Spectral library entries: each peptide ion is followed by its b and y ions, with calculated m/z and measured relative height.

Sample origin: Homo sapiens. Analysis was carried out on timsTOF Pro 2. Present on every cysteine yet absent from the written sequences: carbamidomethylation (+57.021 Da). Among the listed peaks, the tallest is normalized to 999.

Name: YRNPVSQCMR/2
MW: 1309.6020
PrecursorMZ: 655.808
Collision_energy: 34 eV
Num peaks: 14
320.172 999 b2
434.215 940 b3
466.190 306 y3
531.267 235 b4
594.249 611 y4
630.336 564 b5
681.281 505 y5
717.368 118 b6
780.349 494 y6
845.426 329 b7
877.402 599 y7
991.445 658 y8
1005.457 282 b8
1136.498 118 b9

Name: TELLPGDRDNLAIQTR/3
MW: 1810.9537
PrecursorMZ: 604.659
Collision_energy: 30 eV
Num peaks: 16
231.098 438 b2
344.182 294 b3
404.225 322 y3
517.309 75 y4
543.804 637 y9²⁺
554.318 294 b5
601.318 459 y10²⁺
629.829 267 y11²⁺
648.333 164 b12²⁺
678.355 999 y12²⁺
701.430 171 y6
734.897 390 y13²⁺
791.439 883 y14²⁺
815.473 274 y7
930.500 356 y8
1111.538 308 b10

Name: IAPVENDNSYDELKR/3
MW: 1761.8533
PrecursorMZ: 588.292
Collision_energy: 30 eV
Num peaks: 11
412.219 955 y6²⁺
416.298 999 y3
545.341 355 y4
570.270 311 y9²⁺
627.291 855 y10²⁺
660.367 955 y5
691.813 322 y11²⁺
789.873 599 y13²⁺
823.431 266 y6
1024.506 255 y8
1382.618 488 y11

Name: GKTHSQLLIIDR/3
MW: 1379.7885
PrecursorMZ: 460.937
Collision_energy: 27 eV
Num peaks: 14
290.146 308 y2
320.164 166 b6²⁺
376.706 284 b7²⁺
403.230 555 y3
424.230 74 b4
433.248 506 b8²⁺
511.262 506 b5
516.314 999 y4
629.398 302 y5
639.321 265 b6
742.482 80 y6
752.405 74 b7
865.489 130 b8
957.573 62 y8